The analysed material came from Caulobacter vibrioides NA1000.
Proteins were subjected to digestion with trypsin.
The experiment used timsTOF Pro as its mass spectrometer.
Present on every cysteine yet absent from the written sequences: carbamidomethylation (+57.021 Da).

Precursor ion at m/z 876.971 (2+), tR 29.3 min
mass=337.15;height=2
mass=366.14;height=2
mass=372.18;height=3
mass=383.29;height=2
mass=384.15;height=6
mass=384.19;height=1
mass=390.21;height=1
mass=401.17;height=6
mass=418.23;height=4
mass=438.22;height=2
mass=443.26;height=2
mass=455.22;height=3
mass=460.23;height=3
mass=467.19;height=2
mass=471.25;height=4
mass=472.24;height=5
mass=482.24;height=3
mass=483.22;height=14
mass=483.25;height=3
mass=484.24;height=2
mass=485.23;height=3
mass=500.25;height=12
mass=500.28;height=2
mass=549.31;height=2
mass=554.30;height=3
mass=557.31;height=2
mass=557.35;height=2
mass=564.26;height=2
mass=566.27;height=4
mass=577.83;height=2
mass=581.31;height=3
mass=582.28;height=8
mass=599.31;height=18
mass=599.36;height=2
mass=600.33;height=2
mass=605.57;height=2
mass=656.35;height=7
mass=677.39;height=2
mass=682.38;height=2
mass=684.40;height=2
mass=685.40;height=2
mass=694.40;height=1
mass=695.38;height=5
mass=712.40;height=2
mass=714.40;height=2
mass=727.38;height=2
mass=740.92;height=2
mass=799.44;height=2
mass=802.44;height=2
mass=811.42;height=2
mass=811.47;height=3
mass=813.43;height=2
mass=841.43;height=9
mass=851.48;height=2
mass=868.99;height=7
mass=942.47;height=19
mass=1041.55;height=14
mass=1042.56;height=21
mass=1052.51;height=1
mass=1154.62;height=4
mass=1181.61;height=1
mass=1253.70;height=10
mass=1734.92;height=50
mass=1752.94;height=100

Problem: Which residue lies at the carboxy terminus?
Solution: Arginine, i.e. R.

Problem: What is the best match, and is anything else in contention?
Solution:
1. QGSQVVIVTNATHGVSR [99%]

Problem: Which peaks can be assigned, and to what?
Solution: 656.35 y6, 727.38 y7, 841.43 y8, 942.47 y9, 1041.55 y10, 1154.62 y11, 577.83 y11²⁺, 1253.70 y12, 740.92 y14²⁺, 401.17 b4, 500.25 b5, 599.31 b6, 712.40 b7, 811.47 b8, 384.15 b4-NH3, 482.24 b5-H2O, 483.22 b5-NH3, 581.31 b6-H2O, 582.28 b6-NH3, 695.38 b7-NH3, 1181.61 b12-NH3, 684.40 a7, 1752.94 precursor

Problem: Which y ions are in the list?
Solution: y6, y7, y8, y9, y10, y11, y12 and y14.